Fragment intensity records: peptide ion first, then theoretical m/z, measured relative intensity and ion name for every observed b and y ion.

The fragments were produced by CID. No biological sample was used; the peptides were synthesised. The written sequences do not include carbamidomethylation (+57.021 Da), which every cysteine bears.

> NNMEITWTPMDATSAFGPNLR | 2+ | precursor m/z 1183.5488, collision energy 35
489.176;2(b4) 499.299;4(y4)
556.320;16(y5) 602.260;3(b5)
703.308;16(b6) 774.426;5(y7)
861.458;10(y8) 889.387;7(b7)
962.505;7(y9) 990.435;13(b8)
1033.542;5(y10) 1069.506;2(y19^2+)
1148.569;6(y11) 1333.555;1(b11)
1376.663;100(y13) 1404.592;3(b12)
1477.710;66(y14) 1505.640;3(b13)
1592.672;1(b14) 1663.709;21(b15)
1764.837;22(y16) 1810.777;10(b16)
1867.799;2(b17) 1877.921;4(y17)

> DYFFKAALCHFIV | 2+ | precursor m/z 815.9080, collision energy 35
279.098;11(b2) 426.166;24(b3)
430.228;2(y7^2+) 515.298;8(y4)
558.763;9(b9^2+) 573.234;11(b4)
603.329;5(y10^2+) 627.292;47(b10^2+)
675.328;15(y5) 676.863;10(y11^2+)
700.826;81(b11^2+) 701.329;42(b5)
757.368;100(b12^2+) 758.394;17(y12^2+)
772.366;14(b6) 788.412;14(y6)
843.404;13(b7) 859.449;10(y7)
930.487;22(y8) 956.488;17(b8)
1058.582;14(y9) 1116.518;17(b9)
1205.650;8(y10) 1253.577;13(b10)
1352.718;2(y11) 1400.646;3(b11)

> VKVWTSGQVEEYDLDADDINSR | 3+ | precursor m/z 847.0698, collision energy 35
262.151;2(y2) 376.194;14(y3)
443.743;2(b8^2+) 489.278;12(y4)
509.744;3(y9^2+) 513.318;5(b4)
557.798;4(b10^2+) 567.257;2(y10^2+)
604.305;26(y5) 614.366;5(b5)
622.320;7(b11^2+) 648.789;9(y11^2+)
701.398;9(b6) 703.851;14(b12^2+)
713.310;5(y12^2+) 719.332;58(y6)
758.420;6(b7) 761.365;55(b13^2+)
777.831;9(y13^2+) 790.369;62(y7)
817.907;50(b14^2+) 827.366;6(y14^2+)
875.420;55(b15^2+) 886.478;10(b8)
891.395;1(y15^2+) 905.396;100(y8)
910.939;28(b16^2+) 919.906;2(y16^2+)
963.422;3(y17^2+) 968.452;27(b17^2+)
985.547;16(b9) 1013.945;10(y18^2+)
1018.480;30(y9) 1025.966;11(b18^2+)
1082.508;21(b19^2+) 1106.985;4(y19^2+)
1114.589;11(b10) 1133.507;28(y10)
1139.529;15(b20^2+) 1156.519;4(y20^2+)
1183.045;3(b21^2+) 1220.567;2(y21^2+)
1243.632;10(b11) 1296.570;9(y11)
1406.695;5(b12) 1425.613;5(y12)
1521.722;3(b13) 1554.655;1(y13)

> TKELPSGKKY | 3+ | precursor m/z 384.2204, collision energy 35
155.592;1(y2^2+) 182.081;10(y1)
230.150;12(b2) 248.150;2(y4^2+)
285.168;7(b5^2+) 291.666;2(y5^2+)
310.176;5(y2) 328.684;2(b6^2+)
340.192;29(y6^2+) 357.195;3(b7^2+)
359.193;10(b3) 396.734;19(y7^2+)
421.243;2(b8^2+) 438.271;4(y3)
461.256;100(y8^2+) 472.277;17(b4)
485.290;20(b9^2+) 495.293;16(y4)
525.303;16(y9^2+) 582.325;16(y5)
679.377;20(y6) 841.478;2(b8)

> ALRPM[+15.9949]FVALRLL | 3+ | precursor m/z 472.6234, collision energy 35
185.128;1(b2) 293.208;7(y5^2+)
341.230;2(b3) 342.742;5(y6^2+)
366.697;9(b6^2+) 401.287;5(y3)
416.276;100(y7^2+) 438.282;3(b4)
451.749;25(b8^2+) 508.292;4(b9^2+)
514.371;16(y4) 538.320;3(y9^2+)
585.408;61(y5) 586.342;25(b10^2+)
616.371;13(y10^2+) 642.884;7(b11^2+)
684.477;3(y6) 732.386;7(b6)
831.455;4(b7)

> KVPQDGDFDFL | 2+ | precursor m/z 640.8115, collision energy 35
228.171;13(b2) 279.170;11(y2)
325.223;1(b3) 370.682;1(b7^2+)
394.197;4(y3) 444.217;1(b8^2+)
453.282;7(b4) 501.730;3(b9^2+)
541.266;6(y4) 568.309;9(b5)
575.264;100(b10^2+) 625.330;5(b6)
713.314;3(y6) 740.357;7(b7)
828.341;7(y7) 887.426;13(b8)
956.400;7(y8) 1002.453;32(b9)
1053.452;65(y9) 1149.521;17(b10)
1152.521;5(y10)

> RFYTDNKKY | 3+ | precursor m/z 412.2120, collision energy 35
182.081;13(y1) 219.639;2(y3^2+)
276.661;100(y4^2+) 304.177;8(b2)
310.176;5(y2) 334.174;4(y5^2+)
384.698;5(y6^2+) 438.271;5(y3)
467.240;17(b3) 527.277;17(b8^2+)
539.764;2(y8^2+) 552.314;5(y4)
568.288;5(b4) 667.341;5(y5)
683.315;49(b5) 797.358;2(b6)
925.453;5(b7)

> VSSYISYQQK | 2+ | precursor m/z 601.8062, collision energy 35
187.108;4(b2) 275.171;5(y2)
383.708;3(y6^2+) 403.230;9(y3)
437.203;7(b4) 465.240;2(y7^2+)
508.756;17(y8^2+) 550.287;30(b5)
552.272;9(y9^2+) 566.293;25(y4)
637.319;5(b6) 653.325;100(y5)
766.409;44(y6) 800.383;3(b7)
928.441;5(b8) 929.473;16(y7)
1016.505;27(y8) 1056.500;7(b9)
1103.537;5(y9)

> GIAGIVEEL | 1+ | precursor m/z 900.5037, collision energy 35
299.171;3(b4) 390.187;1(y3)
412.255;9(b5) 489.255;7(y4)
511.324;25(b6) 602.340;1(y5)
640.366;33(b7) 659.361;8(y6)
730.398;26(y7) 769.409;100(b8)
843.482;2(y8)

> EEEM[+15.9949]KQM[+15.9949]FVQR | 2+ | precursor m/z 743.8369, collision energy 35
303.178;20(y2) 388.135;5(b3)
402.246;15(y3) 535.170;5(b4)
543.218;10(b8^2+) 549.314;30(y4)
550.273;65(y8^2+) 614.794;50(y9^2+)
656.781;5(b10^2+) 663.265;10(b5)
679.316;100(y10^2+) 696.350;50(y5)
791.324;10(b6) 824.408;65(y6)
938.359;10(b7) 952.503;20(y7)
1085.428;5(b8) 1184.496;10(b9)

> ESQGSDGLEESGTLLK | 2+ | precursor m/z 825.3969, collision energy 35
260.197;5(y2) 345.140;2(b3)
373.281;8(y3) 402.162;1(b4)
474.329;7(y4) 489.194;2(b5)
495.279;1(y9^2+) 531.350;22(y5)
604.221;8(b6) 618.382;51(y6)
624.820;9(y12^2+) 653.330;5(y13^2+)
661.242;1(b7) 717.360;54(y14^2+)
747.425;58(y7) 760.876;8(y15^2+)
774.326;12(b8) 876.467;100(y8)
903.369;8(b9) 989.551;16(y9)
1032.412;8(b10) 1046.573;70(y10)
1119.444;4(b11) 1161.600;50(y11)
1176.465;2(b12) 1248.632;18(y12)
1277.513;3(b13) 1305.653;43(y13)
1390.597;3(b14) 1503.681;8(b15)

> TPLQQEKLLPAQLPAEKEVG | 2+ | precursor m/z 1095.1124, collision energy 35
432.245;5(y4) 440.250;3(b4)
521.282;1(y10^2+) 561.288;3(y5)
568.309;5(b5) 610.356;1(b11^2+)
626.351;2(y12^2+) 632.325;16(y6)
697.352;8(b6) 729.378;41(y7)
730.927;8(b13^2+) 746.940;2(y14^2+)
779.454;2(b14^2+) 825.446;8(b7)
842.462;12(y8) 875.491;1(y16^2+)
879.493;3(b16^2+) 938.531;19(b8)
939.520;18(y17^2+) 943.541;3(b17^2+)
970.520;2(y9) 996.062;16(y18^2+)
1008.062;36(b18^2+) 1041.557;4(y10)
1044.589;7(y19^2+) 1051.615;97(b9)
1057.596;44(b19^2+) 1138.610;100(y11)
1148.667;2(b10) 1219.704;5(b11)
1251.694;24(y12) 1347.763;15(b12)
1364.778;11(y13) 1460.847;51(b13)
1492.873;12(y14) 1557.900;1(b14)
1621.916;6(y15) 1628.937;3(b15)
1749.974;3(y16) 1757.980;6(b16)
1878.033;1(y17)

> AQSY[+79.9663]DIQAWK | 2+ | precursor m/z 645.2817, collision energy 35
200.103;10(b2) 287.135;3(b3)
333.192;11(y2) 404.229;18(y3)
530.165;3(b4) 532.288;14(y4)
545.734;11(y8^2+) 609.763;10(y9^2+)
758.276;5(b6) 760.399;8(y6)
886.334;10(b7) 957.371;8(b8)
1003.428;20(y7) 1090.460;100(y8)
1143.451;11(b9)

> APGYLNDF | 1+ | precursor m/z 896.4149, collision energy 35
389.182;15(b4) 395.156;5(y3)
502.266;44(b5) 508.240;13(y4)
616.309;28(b6) 671.304;8(y5)
728.325;12(y6) 731.336;100(b7)
825.378;54(y7)